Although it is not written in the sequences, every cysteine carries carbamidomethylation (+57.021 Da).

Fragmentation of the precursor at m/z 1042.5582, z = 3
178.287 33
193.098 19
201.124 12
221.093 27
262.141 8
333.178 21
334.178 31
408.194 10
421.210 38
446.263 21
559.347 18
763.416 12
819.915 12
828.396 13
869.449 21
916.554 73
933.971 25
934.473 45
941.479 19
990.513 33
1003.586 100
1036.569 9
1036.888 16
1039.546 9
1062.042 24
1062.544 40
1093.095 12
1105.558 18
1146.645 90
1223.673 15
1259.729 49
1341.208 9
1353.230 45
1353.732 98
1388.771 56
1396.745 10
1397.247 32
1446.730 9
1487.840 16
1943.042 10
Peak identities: 193.098 [a(2)], 201.124 [internal LS], 221.093 [b(2)], 262.141 [y(2)], 333.178 [y(3)], 334.178 [b(3)], 408.194 [internal PYF], 421.210 [b(4)], 446.263 [y(4)], 559.347 [y(5)], 763.416 [internal PYFINK], 819.915 [b(15)(2+)], 828.396 [b(7)], 869.449 [b(16)(2+)], 916.554 [y(8)], 933.971 [b(17)(2+)], 934.473 [b(17)(2+) iso1], 941.479 [b(8)], 990.513 [b(18)(2+)], 1003.586 [y(9)], 1036.888 [parent-17(3+)], 1062.042 [b(19)(2+)], 1062.544 [b(19)(2+) iso1], 1093.095 [y(20)(2+)], 1105.558 [b(20)(2+)], 1146.645 [y(10)], 1259.729 [y(11)], 1353.230 [y(24)(2+)], 1353.732 [y(24)(2+) iso1], 1388.771 [y(12)], 1396.745 [y(25)(2+)], 1397.247 [b(25)(2+)], 1487.840 [y(13)], 1943.042 [y(18)]
Leading candidate: GYLSPYFINKPETGAVELE(me)SPFILLADK
Match probability: 90%
Other possibilities: none
Modifications: methylation on E19
Formula: C148H225N31O43
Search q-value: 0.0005
From protein: Chaperonin GroEL (groEL, P0A6F7)
Position in protein: 198-225
Neutral mass: 3124.653 Da
Stretches of unproven order: G1-Y2, P5-F7, N9-K10, P11-A15, P21-I23, D27-K28

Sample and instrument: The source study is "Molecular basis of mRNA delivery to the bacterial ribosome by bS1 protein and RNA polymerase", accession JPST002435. Taxonomy: Escherichia coli. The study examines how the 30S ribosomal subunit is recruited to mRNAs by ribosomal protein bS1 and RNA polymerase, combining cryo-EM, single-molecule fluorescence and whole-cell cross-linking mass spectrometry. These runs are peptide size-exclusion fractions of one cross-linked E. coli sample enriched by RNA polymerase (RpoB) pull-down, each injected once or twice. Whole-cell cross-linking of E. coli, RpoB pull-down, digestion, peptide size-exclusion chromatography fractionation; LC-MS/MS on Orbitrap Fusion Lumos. Sample details: fraction: peptide SEC fraction 6. The digest was prepared with trypsin. MS2 spectra: HCD, acquired on Orbitrap Fusion Lumos.